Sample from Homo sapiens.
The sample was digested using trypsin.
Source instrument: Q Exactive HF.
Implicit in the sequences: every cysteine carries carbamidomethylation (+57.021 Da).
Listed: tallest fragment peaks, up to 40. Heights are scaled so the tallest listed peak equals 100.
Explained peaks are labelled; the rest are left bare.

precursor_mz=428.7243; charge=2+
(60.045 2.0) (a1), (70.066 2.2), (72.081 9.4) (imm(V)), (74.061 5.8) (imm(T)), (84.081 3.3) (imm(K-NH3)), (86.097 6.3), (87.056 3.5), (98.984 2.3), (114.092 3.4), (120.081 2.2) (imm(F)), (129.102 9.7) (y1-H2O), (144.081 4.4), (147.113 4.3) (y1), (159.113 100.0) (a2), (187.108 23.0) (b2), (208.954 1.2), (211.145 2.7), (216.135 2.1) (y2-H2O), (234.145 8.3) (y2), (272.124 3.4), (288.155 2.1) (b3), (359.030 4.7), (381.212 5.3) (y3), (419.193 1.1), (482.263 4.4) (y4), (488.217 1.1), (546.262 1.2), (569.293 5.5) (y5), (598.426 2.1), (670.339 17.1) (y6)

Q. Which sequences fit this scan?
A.
1. SVTSTFSK, 0.99